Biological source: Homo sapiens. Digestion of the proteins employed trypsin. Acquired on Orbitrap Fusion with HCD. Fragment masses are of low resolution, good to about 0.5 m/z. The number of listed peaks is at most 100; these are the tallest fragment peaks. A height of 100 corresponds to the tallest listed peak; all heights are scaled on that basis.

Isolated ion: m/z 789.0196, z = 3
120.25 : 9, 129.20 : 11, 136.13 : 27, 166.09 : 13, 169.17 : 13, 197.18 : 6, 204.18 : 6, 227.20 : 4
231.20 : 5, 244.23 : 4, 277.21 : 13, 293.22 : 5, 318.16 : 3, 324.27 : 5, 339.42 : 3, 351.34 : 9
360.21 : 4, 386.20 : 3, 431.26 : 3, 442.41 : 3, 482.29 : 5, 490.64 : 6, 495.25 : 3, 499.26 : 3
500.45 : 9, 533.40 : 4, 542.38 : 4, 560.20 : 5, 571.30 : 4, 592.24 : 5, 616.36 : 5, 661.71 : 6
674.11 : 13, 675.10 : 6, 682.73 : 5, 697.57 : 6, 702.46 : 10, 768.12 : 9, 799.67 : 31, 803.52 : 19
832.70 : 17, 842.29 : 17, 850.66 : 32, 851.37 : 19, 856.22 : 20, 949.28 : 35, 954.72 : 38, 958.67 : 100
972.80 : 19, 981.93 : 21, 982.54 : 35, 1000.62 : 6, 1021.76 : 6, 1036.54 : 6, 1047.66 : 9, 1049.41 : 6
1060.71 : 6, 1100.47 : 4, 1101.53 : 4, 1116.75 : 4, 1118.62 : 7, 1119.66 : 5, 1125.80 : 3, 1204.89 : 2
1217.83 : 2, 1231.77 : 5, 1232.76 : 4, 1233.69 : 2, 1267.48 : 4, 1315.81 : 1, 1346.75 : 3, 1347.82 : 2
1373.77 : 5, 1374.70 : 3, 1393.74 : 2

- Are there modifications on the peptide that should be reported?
  No.

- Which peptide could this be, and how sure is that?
  TQREKFAWAIDMADEDYEF
Reliability: high

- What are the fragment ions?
  y_1 166.09
y_5 702.46
b_3 386.20
b_8 1047.66
b_9 1118.62
b_10 1231.77
b_10^2+ 616.36
b_11 1346.75
b_11^2+ 674.11
b_14^2+ 832.70
b_16^2+ 954.72
y_2-H2O 277.21
imm(F) 120.25
imm(Y) 136.13
b_9 iso1 1119.66
b_10 iso1 1232.76
b_11 iso1 1347.82

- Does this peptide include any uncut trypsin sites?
  The number of missed sites is 2: after R3 and K5.